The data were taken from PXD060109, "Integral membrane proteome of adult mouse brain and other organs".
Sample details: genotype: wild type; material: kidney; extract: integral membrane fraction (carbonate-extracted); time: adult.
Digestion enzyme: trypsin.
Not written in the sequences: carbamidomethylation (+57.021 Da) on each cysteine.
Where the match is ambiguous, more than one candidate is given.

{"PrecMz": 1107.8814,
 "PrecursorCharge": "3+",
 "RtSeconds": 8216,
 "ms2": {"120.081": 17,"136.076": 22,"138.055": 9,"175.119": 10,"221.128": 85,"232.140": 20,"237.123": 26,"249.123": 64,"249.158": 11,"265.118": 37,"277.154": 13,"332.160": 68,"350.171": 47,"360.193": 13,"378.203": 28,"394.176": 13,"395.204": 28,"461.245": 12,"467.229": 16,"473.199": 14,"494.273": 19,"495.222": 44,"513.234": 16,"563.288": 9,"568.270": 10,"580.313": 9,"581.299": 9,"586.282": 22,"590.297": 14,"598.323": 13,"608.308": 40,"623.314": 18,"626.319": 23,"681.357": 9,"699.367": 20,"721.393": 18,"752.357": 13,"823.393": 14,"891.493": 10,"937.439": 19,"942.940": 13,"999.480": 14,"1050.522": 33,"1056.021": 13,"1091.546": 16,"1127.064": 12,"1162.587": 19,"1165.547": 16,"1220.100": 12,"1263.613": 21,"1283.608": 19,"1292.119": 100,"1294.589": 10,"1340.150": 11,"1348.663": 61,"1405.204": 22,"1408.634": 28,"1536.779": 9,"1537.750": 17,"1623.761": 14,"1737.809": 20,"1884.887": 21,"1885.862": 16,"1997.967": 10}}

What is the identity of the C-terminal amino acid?
Arginine, R.

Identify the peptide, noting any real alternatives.
TFTYLLGSDAAALLFNSKNEDLNAEEVYGR
Reliability: 99%

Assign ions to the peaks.
  120.08 imm(F)
  136.08 imm(Y)
  175.12 y1
  221.13 a2
  232.14 y2
  237.12 int(TY-CO)
  249.12 b2
  249.16 int(YL-CO)
  265.12 int(TY)
  277.15 int(YL)
  332.16 b3-H2O
  350.17 b3
  360.19 int(TYL-H2O)
  378.20 int(TYL)
  395.20 y3
  494.27 y4
  495.22 b4-H2O
  513.23 b4
  598.32 a5
  608.31 b5-H2O
  623.31 y5
  626.32 b5
  721.39 b6-H2O
  752.36 y6
  823.39 y7
  937.44 y8
  942.94 y16++
  999.48 y17++
  1050.52 y9
  1056.02 y18++
  1091.55 y19++
  1127.06 y20++
  1162.59 y21++
  1165.55 y10
  1220.10 y22++
  1263.61 y23++
  1283.61 y24-NH3++
  1292.12 y24++
  1294.59 y11
  1340.15 y25-NH3++
  1348.66 y25++
  1405.20 y26++
  1408.63 y12
  1623.76 y14
  1737.81 y15
  1884.89 y16
  1997.97 y17

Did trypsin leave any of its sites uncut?
1, namely after K18.

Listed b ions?
b2, b3, b4 and b5.

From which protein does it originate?
Lanosterol 14-alpha demethylase (Cyp51a1, Q8K0C4), residues 104 to 133.